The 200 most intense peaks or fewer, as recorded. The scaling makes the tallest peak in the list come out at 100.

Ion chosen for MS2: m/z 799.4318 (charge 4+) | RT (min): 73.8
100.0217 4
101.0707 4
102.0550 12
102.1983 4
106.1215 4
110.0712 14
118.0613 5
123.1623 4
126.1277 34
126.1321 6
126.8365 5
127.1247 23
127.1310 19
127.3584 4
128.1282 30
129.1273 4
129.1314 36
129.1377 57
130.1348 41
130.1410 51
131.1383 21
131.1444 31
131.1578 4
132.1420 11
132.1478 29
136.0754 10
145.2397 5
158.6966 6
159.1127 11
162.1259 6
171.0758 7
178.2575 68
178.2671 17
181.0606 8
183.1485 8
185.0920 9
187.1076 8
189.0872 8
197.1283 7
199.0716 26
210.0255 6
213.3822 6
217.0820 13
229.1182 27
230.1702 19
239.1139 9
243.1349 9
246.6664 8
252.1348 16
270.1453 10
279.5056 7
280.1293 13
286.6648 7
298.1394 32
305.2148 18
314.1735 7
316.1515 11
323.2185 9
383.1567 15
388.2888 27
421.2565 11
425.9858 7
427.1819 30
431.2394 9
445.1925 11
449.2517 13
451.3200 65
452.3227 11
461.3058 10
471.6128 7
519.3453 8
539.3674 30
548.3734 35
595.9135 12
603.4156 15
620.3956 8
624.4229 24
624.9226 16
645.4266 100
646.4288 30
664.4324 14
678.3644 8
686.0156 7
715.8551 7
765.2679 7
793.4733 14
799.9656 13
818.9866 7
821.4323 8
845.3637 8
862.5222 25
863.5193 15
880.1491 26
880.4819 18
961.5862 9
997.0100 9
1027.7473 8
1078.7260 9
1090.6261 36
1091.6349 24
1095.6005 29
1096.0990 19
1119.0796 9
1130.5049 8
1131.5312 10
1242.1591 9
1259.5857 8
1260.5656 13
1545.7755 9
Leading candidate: ESVELPLTHPEYYEEMGIK[+304.2071]PPK[+304.2071] (prob. 0.90)
Mods: a TMTpro tag on K19 and a TMTpro tag on K22 | Share of listed intensity explained: 53% | Order not shown by the fragments: E1-S2, L5-Y13, E14-M16
Explained peaks: a1 (102.06); immonium H (110.07); reporter ion (126.13); reporter ion (126.13); reporter ion (127.12); reporter ion (127.13); reporter ion (128.13); reporter ion (129.13); reporter ion (129.13); reporter ion (129.14); reporter ion (130.13); reporter ion (130.14); reporter ion (131.14); reporter ion (131.14); reporter ion (132.14); reporter ion (132.15); immonium Y (136.08); a2 (189.09); b2-H2O (199.07); b2 (217.08); b3-H2O (298.14); cleaved tag (305.21); b3 (316.15); y3(2+) (323.22); b4-H2O (427.18); b4 (445.19); int(PLTH) (449.25); y1 (451.32); y1 isotope (452.32); y4(2+) (539.37); y2 (548.37); y5(2+) (595.91); int(GIK[+304.2071]) (603.42); y6(2+) (624.42); y6(2+) isotope (624.92); y3 (645.43); y3 isotope (646.43); y9(2+) (818.99)

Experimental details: The sample was sourced from Mus musculus. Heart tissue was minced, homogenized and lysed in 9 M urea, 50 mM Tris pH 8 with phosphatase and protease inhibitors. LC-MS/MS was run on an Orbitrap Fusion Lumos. Recorded for this sample: material: heart. Protein cleavage by trypsin. Fragment spectra were generated by HCD and measured on Orbitrap Fusion Lumos.